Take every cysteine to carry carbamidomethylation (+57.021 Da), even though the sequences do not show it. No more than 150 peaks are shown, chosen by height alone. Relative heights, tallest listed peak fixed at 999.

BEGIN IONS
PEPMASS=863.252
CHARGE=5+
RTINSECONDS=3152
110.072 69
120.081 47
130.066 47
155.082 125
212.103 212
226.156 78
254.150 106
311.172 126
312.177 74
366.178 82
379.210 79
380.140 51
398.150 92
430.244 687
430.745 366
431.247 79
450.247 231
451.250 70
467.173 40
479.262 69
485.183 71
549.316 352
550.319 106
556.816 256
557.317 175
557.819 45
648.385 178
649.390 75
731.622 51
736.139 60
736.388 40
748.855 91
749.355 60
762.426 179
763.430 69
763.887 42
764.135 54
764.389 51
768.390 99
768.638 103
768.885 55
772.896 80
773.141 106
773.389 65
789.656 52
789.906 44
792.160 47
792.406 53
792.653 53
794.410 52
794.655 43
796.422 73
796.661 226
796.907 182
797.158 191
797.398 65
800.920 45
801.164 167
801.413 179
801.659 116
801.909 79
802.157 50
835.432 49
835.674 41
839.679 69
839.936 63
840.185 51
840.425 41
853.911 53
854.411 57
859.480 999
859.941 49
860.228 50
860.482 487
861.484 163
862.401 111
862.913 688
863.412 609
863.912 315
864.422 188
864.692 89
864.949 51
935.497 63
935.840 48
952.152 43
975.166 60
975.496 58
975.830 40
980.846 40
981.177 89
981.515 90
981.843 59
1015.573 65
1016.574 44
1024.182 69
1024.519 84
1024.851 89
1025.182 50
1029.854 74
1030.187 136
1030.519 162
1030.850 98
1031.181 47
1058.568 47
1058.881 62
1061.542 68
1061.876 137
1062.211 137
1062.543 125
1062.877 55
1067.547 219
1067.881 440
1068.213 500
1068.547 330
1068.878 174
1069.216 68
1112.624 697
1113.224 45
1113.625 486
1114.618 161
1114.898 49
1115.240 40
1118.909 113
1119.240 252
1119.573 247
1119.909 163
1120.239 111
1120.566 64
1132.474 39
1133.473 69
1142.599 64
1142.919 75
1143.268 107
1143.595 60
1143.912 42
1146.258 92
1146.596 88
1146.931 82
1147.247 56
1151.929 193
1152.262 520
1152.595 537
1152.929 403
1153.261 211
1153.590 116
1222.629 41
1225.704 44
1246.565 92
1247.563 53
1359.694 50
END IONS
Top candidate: EMHSPGQWRSFYRHKLLKWWAQSFLPGVPNVVAGFR
Assignment confidence: fairly confident
Competing matches: -
Modifications: none | Calculated monoisotopic mass: 4311.2217 Da | Intensity explained: 55% | Protein: Decapping and exoribonuclease protein (DXO, O77932) | Residues: 259-294 | Organism: Homo sapiens
Ion assignments: y_8 = 859.480 | y_11 = 1112.624 | y_8^2 = 430.244 | b_28^3+2i = 1152.595 | b_28^3+i = 1152.262 | b_25^3+2i = 1068.213 | y_8+i = 860.482 | y_11+i = 1113.625 | b_25^3+i = 1067.881 | b_28^3+3i = 1152.929 | y_8^2+i = 430.745 | y_5 = 549.316 | b_25^3+3i = 1068.547 | y_11^2 = 556.816 | b_27^3+i = 1119.240 | b_27^3+2i = 1119.573 | y_4 = 450.247 | b_25^3 = 1067.547 | PN internal = 212.103 | b_28^3 = 1151.929 | y_7 = 762.426 | y_6 = 648.385 | y_11^2+i = 557.317 | b_27^3+3i = 1119.909 | y_8+2i = 861.484 | b_24^3+2i = 1030.519 | b_24^3+i = 1030.187 | VPN internal = 311.172 | PG internal = 155.082 | b_27^3 = 1118.909 | y_5+i = 550.319 | PGV internal = 254.150 | b_24^3+3i = 1030.850 | b_3 = 398.150 | y_8^2+2i = 431.247 | y_3 = 379.210 | y_6+i = 649.390 | b_24^3 = 1029.854 | b_4 = 485.183 | y_4+i = 451.250 | H immonium = 110.072 | y_7+i = 763.430 | y_10 = 1015.573 | b_3-H2O = 380.140 | F immonium = 120.081 | y_11^2+2i = 557.819 | y_12 = 1225.704 | y_10+i = 1016.574 | b_4-H2O = 467.173

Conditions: Taxon: Homo sapiens. Protease for the digest: trypsin. Precursor fragmentation: HCD.